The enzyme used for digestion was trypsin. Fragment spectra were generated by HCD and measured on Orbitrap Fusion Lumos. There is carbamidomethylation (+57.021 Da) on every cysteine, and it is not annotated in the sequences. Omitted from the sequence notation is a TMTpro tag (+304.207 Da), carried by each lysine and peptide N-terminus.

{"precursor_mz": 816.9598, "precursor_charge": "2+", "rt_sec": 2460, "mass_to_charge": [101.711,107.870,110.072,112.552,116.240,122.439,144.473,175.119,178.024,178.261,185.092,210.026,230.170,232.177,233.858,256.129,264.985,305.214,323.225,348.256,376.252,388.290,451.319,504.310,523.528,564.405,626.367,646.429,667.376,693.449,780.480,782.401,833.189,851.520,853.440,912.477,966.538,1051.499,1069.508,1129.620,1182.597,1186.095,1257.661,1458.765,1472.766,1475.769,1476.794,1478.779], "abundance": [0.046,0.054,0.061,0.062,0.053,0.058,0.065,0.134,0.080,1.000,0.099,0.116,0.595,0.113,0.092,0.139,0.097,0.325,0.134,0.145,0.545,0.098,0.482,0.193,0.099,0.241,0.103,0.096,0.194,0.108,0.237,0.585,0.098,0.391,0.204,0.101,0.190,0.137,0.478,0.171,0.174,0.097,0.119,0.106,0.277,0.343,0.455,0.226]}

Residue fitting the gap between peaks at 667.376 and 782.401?
The peaks are 115.025 apart, matching aspartate (D) with residue mass 115.027.

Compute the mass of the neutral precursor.
1631.905 Da, found by subtracting 1.00728 from the m/z and multiplying the difference by 2.

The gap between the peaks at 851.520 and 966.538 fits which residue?
With a residue mass of 115.027, aspartate (D) matches the gap of 115.018.

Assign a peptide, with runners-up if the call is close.
- AQYDASELK, probability 99%

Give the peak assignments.
b4 782.401, b1 376.252, y1 451.319, b7 1069.508, y5 851.520, cleaved tag 305.214, y2 564.405, y4 780.480, b5 853.440, b3 667.376, b2 504.310, y6 966.538, b8 1182.597, y7 1129.620, a1 348.256, b7-H2O 1051.499, y8 1257.661, y3 693.449

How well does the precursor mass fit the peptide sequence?
With a calculated m/z of 816.9581, the error comes to +2.1 ppm.

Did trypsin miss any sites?
None.

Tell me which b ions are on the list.
b1, b2, b3, b4, b5, b7 and b8.

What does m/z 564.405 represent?
At m/z 564.405 the ion is y2, which denotes the last 2 residues (LK), charge 1+.